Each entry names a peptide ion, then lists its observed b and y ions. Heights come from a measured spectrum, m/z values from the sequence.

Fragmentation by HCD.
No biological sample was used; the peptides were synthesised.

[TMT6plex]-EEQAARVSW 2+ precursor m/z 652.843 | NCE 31
457.748 1.000 (b6^2)
292.129 0.750 (y2)
205.097 0.500 (y1)
359.213 0.500 (b1)
488.255 0.500 (b2)
550.799 0.500 (b8^2)
616.314 0.500 (b3)
687.351 0.500 (b4)
946.474 0.250 (y8)

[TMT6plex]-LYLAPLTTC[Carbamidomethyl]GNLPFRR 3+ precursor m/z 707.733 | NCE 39
690.439 1.000 (b4)
175.119 0.440 (y1)
619.402 0.350 (b3)
506.318 0.330 (b2)
343.254 0.300 (b1)
716.380 0.150 (y12^2)
900.576 0.140 (b6)
889.972 0.110 (y15^2)
751.898 0.100 (y13^2)
974.040 0.100 (b15^2)
575.341 0.090 (y4)
288.174 0.070 (y4^2)
808.440 0.060 (y14^2)
1001.623 0.050 (b7)
688.425 0.040 (y5)
344.716 0.030 (y5^2)
430.248 0.030 (y7^2)
510.264 0.030 (y8^2)
560.788 0.030 (y9^2)
611.311 0.030 (y10^2)

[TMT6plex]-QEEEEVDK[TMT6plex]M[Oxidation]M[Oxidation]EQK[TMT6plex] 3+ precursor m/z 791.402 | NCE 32
1088.495 1.000 (b7)
642.856 0.637 (y6^2)
723.380 0.363 (b8^2)
358.229 0.352 (b1)
874.399 0.286 (b5)
1007.989 0.286 (y12^2)
487.271 0.275 (b2)
504.334 0.275 (y2)
376.276 0.231 (y1)
745.357 0.220 (b4)
616.314 0.198 (b3)
633.377 0.176 (y3)
796.898 0.165 (b9^2)
973.468 0.132 (b6)
943.468 0.110 (y11^2)
780.412 0.099 (y4)
998.966 0.099 (b12^2)
749.904 0.077 (y8^2)
814.425 0.077 (y9^2)
700.370 0.066 (y7^2)
878.947 0.066 (y10^2)
927.448 0.022 (y5)
390.710 0.011 (y4^2)

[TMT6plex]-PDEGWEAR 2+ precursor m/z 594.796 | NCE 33
246.156 1.000 (y2)
943.436 0.770 (b6)
175.119 0.610 (y1)
747.342 0.560 (y6)
442.250 0.490 (b2)
814.393 0.310 (b5)
1014.473 0.310 (b7)
618.299 0.230 (y5)
571.292 0.160 (b3)
628.314 0.150 (b4)
862.369 0.080 (y7)

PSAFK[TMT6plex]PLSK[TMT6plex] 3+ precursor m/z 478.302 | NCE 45
673.445 1.000 (y4)
463.308 0.860 (y2)
185.092 0.490 (b2)
376.276 0.480 (y1)
576.392 0.460 (y3)
256.129 0.310 (b3)
515.855 0.110 (y5^2)
589.389 0.040 (y6^2)
668.424 0.040 (y8^2)
760.456 0.030 (b5)
403.198 0.020 (b4)
624.908 0.020 (y7^2)
380.731 0.010 (b5^2)

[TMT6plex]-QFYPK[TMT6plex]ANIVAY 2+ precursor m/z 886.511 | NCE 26
760.456 1.000 (b9^2)
795.974 0.790 (b10^2)
710.921 0.550 (b8^2)
654.379 0.200 (b7^2)
1104.661 0.200 (y8)
668.361 0.190 (b3)
358.229 0.120 (b1)
505.297 0.090 (b2)
1414.793 0.090 (y10)
1267.725 0.070 (y9)
561.839 0.050 (b5^2)
597.358 0.050 (b6^2)
1307.751 0.020 (b7)
253.118 0.010 (y2)
1193.708 0.010 (b6)

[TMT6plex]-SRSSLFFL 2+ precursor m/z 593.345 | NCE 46
760.451 1.000 (b5)
324.187 0.852 (b4^2)
647.367 0.556 (b4)
279.170 0.519 (y2)
380.729 0.519 (b5^2)
454.264 0.407 (b6^2)
907.520 0.370 (b6)
132.102 0.333 (y1)
317.202 0.333 (b1)
473.303 0.222 (b2)
869.488 0.185 (y7)

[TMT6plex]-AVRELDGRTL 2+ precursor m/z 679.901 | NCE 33
446.272 1.000 (y4)
913.530 0.650 (b6)
563.830 0.220 (b8^2)
614.354 0.100 (b9^2)
457.269 0.050 (b6^2)
674.383 0.040 (y6)
685.419 0.040 (b4)
233.150 0.020 (y2)
301.207 0.020 (b1)
400.276 0.020 (b2)
556.377 0.020 (b3)
561.299 0.020 (y5)
803.426 0.020 (y7)
529.801 0.010 (y9^2)

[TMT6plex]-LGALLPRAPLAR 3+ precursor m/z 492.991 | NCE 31
584.397 1.000 (b4)
651.927 0.900 (b11^2)
175.119 0.610 (y1)
616.408 0.460 (b10^2)
697.481 0.410 (b5)
471.313 0.370 (b3)
527.330 0.270 (y5)
567.859 0.250 (y11^2)
475.821 0.210 (b7^2)
511.340 0.170 (b8^2)
456.293 0.160 (y4)
390.746 0.120 (y7^2)
343.254 0.110 (b1)
400.276 0.040 (b2)
539.348 0.040 (y10^2)
228.650 0.030 (y4^2)
447.288 0.030 (y8^2)
503.830 0.030 (y9^2)
559.866 0.030 (b9^2)
780.484 0.030 (y7)
246.156 0.020 (y2)
1118.725 0.020 (b9)

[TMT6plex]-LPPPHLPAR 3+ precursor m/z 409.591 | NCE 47
343.254 1.000 (b1)
175.119 0.130 (y1)
343.209 0.100 (y3)
440.307 0.050 (b2)
456.293 0.030 (y4)
246.156 0.010 (y2)
593.352 0.010 (y5)
690.405 0.010 (y6)

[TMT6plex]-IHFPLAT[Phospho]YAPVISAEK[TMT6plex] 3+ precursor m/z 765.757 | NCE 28
972.593 1.000 (y7)
486.800 0.720 (y7^2)
663.387 0.710 (y4)
776.472 0.520 (y5)
662.339 0.480 (b9^2)
1323.670 0.250 (b9)
505.318 0.240 (y2)
576.355 0.210 (y3)
627.382 0.210 (b3)
376.276 0.190 (y1)
760.399 0.140 (b11^2)
419.263 0.120 (b5^2)
454.781 0.110 (b6^2)
1043.630 0.100 (y8)
522.319 0.080 (y8^2)
626.820 0.080 (b8^2)
837.518 0.060 (b5)
875.540 0.060 (y6)
480.313 0.050 (b2)
343.254 0.040 (b1)
362.721 0.040 (b4^2)
908.556 0.040 (b6)

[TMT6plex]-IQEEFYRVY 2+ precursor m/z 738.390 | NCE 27
598.319 1.000 (b7^2)
729.398 0.640 (b4)
876.466 0.540 (b5)
647.853 0.430 (b8^2)
1133.526 0.430 (y8)
343.254 0.290 (b1)
747.382 0.290 (y5)
600.355 0.180 (b3)
471.313 0.120 (b2)
1005.468 0.120 (y7)
1039.530 0.120 (b6)
281.150 0.060 (y2)
182.081 0.050 (y1)
437.251 0.040 (y3)